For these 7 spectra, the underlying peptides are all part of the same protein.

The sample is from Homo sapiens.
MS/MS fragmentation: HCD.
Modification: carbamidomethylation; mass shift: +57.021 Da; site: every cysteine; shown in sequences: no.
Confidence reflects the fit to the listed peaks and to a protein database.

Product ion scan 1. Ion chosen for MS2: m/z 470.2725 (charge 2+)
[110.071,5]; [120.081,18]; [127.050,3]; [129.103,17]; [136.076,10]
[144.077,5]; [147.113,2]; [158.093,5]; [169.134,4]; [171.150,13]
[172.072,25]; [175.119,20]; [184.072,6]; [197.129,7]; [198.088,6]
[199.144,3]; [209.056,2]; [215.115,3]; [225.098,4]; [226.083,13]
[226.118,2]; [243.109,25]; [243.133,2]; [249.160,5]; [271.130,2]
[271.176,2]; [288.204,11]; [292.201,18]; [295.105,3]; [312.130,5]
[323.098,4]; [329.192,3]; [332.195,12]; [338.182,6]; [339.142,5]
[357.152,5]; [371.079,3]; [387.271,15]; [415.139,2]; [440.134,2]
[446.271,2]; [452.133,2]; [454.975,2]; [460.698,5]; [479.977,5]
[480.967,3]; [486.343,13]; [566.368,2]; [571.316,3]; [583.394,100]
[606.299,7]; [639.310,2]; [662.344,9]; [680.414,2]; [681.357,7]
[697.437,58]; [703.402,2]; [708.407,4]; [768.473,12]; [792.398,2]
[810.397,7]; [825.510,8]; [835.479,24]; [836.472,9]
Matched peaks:
ion	m/z
a2	144.08
y1-NH3	158.09
PV-CO internal	169.13
VV-CO internal	171.15
b2	172.07
y1	175.12
PV internal	197.13
VV internal	199.14
a3	215.12
b3-H2O	225.10
b3-NH3	226.08
b3	243.11
y2-NH3	271.18
y2	288.20
y5^2	292.20
b4-H2O	339.14
b4	357.15
y3	387.27
y4	486.34
y5-NH3	566.37
y5	583.39
y6-NH3	680.41
y6	697.44
y7	768.47
Candidate peptides:
* NGANPVVLR - 0.99

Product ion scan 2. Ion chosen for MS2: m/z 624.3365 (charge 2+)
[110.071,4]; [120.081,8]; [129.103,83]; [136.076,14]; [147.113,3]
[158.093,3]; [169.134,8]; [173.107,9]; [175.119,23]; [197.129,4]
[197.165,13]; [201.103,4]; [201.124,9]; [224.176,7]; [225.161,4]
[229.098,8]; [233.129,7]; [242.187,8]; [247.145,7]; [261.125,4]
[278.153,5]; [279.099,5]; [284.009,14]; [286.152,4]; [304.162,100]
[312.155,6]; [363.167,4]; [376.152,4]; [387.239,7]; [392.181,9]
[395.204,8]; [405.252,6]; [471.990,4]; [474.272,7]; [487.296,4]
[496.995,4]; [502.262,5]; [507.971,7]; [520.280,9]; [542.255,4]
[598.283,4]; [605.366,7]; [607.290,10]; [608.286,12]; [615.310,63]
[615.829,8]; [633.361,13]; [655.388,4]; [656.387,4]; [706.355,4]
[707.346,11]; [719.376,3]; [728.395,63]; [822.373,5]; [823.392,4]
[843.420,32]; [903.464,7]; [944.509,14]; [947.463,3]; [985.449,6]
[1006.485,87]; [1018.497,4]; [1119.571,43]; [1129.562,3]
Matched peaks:
ion	m/z
immonium Y	136.08
y1-NH3	158.09
PV-CO internal	169.13
y1	175.12
PV internal	197.13
b2-H2O	224.18
b2-NH3	225.16
b2	242.19
YD internal	279.10
y2-H2O	286.15
y2	304.16
PVD internal	312.16
b3-H2O	387.24
LYD internal	392.18
b3	405.25
b4-H2O	502.26
b4	520.28
y5-NH3	598.28
a5	605.37
y5	615.31
parent-NH3^2	615.83
b5	633.36
y6	728.40
y7	843.42
b8	944.51
y8	1006.49
y9	1119.57
Candidate peptides:
* KLYDLPVDER - 0.99

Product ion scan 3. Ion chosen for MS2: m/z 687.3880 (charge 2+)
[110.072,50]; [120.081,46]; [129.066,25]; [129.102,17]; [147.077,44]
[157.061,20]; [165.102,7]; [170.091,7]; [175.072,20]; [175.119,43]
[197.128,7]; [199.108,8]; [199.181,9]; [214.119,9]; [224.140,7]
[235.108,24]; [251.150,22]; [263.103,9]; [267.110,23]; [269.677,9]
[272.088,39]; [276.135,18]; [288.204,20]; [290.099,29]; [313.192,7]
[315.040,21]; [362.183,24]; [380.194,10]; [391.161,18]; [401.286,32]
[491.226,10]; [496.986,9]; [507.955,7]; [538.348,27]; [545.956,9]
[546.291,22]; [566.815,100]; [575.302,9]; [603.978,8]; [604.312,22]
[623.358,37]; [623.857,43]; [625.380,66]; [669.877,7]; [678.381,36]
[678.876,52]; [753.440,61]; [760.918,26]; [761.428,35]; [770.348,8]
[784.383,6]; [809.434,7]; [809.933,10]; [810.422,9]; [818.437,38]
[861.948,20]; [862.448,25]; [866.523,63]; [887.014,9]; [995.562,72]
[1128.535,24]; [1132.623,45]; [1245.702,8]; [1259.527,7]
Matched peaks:
ion	m/z
immonium H	110.07
y1	175.12
b2-H2O	224.14
LH internal	251.15
HE internal	267.11
y2	288.20
y5^2	313.19
b3-NH3	362.18
LHE internal	380.19
y3	401.29
b4-NH3	491.23
y4	538.35
y9^2	566.82
b5-NH3	604.31
y10^2	623.36
y10^2 13C	623.86
y5	625.38
parent-H2O^2	678.38
parent-NH3^2	678.88
y6	753.44
y7	866.52
y8	995.56
y9	1132.62
y10	1245.70
Candidate peptides:
* QLHELQSHLLR - 0.99

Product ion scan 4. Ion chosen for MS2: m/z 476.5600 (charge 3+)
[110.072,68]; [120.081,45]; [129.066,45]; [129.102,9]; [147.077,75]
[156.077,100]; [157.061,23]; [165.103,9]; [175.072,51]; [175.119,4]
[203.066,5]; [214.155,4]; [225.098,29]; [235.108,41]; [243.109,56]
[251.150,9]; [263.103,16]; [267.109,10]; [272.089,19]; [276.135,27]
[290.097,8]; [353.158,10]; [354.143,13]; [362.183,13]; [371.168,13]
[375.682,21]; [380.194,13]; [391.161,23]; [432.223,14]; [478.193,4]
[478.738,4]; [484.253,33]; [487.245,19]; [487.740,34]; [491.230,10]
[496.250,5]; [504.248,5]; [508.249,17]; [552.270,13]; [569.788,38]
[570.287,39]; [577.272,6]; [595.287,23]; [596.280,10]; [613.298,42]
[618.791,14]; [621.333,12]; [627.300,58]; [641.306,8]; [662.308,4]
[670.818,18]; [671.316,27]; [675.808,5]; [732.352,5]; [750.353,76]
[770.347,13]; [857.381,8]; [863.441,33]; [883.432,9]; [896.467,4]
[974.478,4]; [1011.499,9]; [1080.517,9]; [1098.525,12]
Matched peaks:
ion	m/z
immonium H	110.07
immonium F	120.08
a2	147.08
y1	156.08
b2-H2O	157.06
b2	175.07
SD internal	203.07
y2-H2O	225.10
DF-CO internal	235.11
y2	243.11
LH internal	251.15
DF internal	263.10
HE internal	267.11
b3-H2O	272.09
FQ internal	276.14
b3	290.10
y3-H2O	353.16
y3-NH3	354.14
y3	371.17
y6^2	375.68
y9^3	380.19
DFQ internal	391.16
y7^2	432.22
SDFQ internal	478.19
y4	484.25
y8-H2O^2	487.25
y8-NH3^2	487.74
y8^2	496.25
DFQL internal	504.25
QLHE internal	508.25
y9^2	569.79
y9^2 13C	570.29
y5-H2O	595.29
y5	613.30
y10-NH3^2	618.79
y10^2	627.30
y11-NH3^2	662.31
y11^2	670.82
y11^2 13C	671.32
y6-H2O	732.35
y6	750.35
y7	863.44
y8-NH3	974.48
Candidate peptides:
* SSDFQLHELQSH - 0.90

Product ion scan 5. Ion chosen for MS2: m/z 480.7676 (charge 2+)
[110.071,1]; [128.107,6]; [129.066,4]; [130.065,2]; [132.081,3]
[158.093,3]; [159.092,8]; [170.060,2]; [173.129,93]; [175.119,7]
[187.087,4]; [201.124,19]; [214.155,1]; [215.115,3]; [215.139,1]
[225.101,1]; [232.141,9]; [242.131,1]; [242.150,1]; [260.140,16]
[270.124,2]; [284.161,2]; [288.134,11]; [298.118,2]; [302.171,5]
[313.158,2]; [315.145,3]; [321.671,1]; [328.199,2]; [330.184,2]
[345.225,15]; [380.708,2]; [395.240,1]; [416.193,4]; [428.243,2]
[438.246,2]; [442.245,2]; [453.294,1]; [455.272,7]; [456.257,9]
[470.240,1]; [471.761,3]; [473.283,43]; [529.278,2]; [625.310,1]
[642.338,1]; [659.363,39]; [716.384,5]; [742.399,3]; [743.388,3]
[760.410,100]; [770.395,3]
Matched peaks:
ion	m/z
y1-NH3	158.09
immonium W	159.09
a2	173.13
y1	175.12
b2	201.12
QL-CO internal	214.16
y2-NH3	215.12
IT internal	215.14
y2	232.14
QL internal	242.15
TW-CO internal	260.14
TW-H2O internal	270.12
b3-H2O	284.16
TW internal	288.13
b3	302.17
WQ internal	315.15
y5-NH3^2	321.67
y3-NH3	328.20
y5^2	330.18
y3	345.23
y6^2	380.71
TWQ internal	416.19
y7-H2O^2	428.24
y4-H2O	455.27
y4-NH3	456.26
b4-H2O	470.24
parent-H2O^2	471.76
y4	473.28
ITWQ internal	529.28
y5-NH3	642.34
y5	659.36
y6-H2O	742.40
y6-NH3	743.39
y6	760.41
Candidate peptides:
* SITWQLGR - 0.99

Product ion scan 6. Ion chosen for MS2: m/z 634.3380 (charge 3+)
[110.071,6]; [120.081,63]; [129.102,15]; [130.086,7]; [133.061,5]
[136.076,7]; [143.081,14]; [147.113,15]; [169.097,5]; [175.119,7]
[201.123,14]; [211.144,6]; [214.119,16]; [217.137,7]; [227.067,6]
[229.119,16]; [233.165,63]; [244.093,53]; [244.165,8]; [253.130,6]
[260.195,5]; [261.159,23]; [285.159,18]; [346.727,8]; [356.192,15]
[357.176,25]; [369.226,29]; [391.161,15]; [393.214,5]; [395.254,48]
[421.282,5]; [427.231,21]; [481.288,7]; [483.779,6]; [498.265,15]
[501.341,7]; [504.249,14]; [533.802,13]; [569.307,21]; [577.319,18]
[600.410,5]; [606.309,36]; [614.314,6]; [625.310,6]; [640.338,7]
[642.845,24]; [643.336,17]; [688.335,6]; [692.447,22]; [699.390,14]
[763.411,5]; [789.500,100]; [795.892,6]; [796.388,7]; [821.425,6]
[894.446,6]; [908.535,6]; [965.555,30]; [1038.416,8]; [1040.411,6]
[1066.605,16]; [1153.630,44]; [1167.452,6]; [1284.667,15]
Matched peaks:
ion	m/z
immonium H	110.07
immonium F	120.08
y1-H2O	129.10
y1-NH3	130.09
y1	147.11
a2	233.17
y2	260.20
b2	261.16
DQI internal	357.18
FDQ internal	391.16
y4	501.34
b4	504.25
y11^2	533.80
y12^2	577.32
y5	600.41
y13^2	642.85
y14^2	699.39
y15^2	763.41
y17^2	894.45
y9	908.54
y10	965.56
y11	1066.61
y12	1153.63
y13	1284.67
Candidate peptides:
* IFDQIMSTGGGGHVQLLK - 0.99

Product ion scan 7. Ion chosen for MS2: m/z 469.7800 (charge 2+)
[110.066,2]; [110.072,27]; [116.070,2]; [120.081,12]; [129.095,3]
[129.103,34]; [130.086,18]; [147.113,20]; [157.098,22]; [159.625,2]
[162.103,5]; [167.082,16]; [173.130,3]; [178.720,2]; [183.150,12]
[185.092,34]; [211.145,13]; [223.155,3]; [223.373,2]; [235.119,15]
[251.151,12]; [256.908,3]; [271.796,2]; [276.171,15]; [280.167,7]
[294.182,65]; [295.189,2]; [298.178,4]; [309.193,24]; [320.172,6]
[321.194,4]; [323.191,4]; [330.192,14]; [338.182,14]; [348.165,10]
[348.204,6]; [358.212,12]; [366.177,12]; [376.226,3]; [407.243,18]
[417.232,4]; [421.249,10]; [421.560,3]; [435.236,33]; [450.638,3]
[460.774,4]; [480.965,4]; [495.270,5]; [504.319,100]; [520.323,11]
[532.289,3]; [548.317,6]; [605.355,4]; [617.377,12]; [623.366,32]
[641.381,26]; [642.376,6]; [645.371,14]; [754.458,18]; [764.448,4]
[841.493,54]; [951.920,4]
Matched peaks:
ion	m/z
immonium H	110.07
immonium F	120.08
y1-H2O	129.10
y1-NH3	130.09
y1	147.11
a2	157.10
b2-H2O	167.08
PI-CO internal	183.15
b2	185.09
PI internal	211.15
IH-CO internal	223.16
HP internal	235.12
IH internal	251.15
y2-H2O	276.17
b3-H2O	280.17
y2	294.18
b3	298.18
SIH-H2O internal	320.17
y5^2	321.19
b6^2	323.19
SIH internal	338.18
IHP internal	348.20
PIF internal	358.21
a4	407.24
b4-H2O	417.23
y7^2	421.25
b4	435.24
parent-H2O^2	460.77
HPIF internal	495.27
y4	504.32
b5	532.29
a6	617.38
y5	641.38
b6	645.37
y6	754.46
y7	841.49
Candidate peptides:
* PSIHPIFK - 0.90

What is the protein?
Polyunsaturated fatty acid lipoxygenase ALOX15 (ALOX15, P16050).

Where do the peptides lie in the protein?
KLYDLPVDER (156-165), NGANPVVLR (234-242), SSDFQLHELQSH (349-360), QLHELQSHLLR (353-363), PSIHPIFK (380-387), IFDQIMSTGGGGHVQLLK (413-430), SITWQLGR (591-598).

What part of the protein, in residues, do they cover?
Covered: 68 of 662 residues = 10%.